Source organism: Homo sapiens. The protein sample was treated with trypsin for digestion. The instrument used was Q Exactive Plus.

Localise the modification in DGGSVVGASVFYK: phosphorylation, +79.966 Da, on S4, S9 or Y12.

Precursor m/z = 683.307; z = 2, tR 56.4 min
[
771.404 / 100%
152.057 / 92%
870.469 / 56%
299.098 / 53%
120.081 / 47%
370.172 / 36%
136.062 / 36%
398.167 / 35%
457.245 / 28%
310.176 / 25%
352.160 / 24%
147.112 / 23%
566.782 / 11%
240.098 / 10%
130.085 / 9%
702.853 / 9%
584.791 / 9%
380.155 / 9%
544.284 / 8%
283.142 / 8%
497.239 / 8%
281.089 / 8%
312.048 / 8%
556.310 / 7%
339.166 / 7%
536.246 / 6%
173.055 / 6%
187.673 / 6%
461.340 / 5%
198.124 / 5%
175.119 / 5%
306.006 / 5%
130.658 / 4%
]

The observation of y7 at 771.404 and y8 at 870.469 is consistent with S4 and inconsistent with S9. The fragment evidence, y3 at 457.245, y7 at 771.404 and y8 at 870.469, agrees with S4 but not with Y12. Assigned site S4: DGGS(+79.97)VVGASVFYK.

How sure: secure
Ion assignments: 120.081 = Imm-F, 130.085 = y1-NH3, 147.112 = y1, 173.055 = b2, 299.098 = b4-H3PO4, 310.176 = y2, 398.167 = b5-H3PO4, 457.245 = y3, 497.239 = b6-H3PO4, 556.310 = y4, 771.404 = y7, 870.469 = y8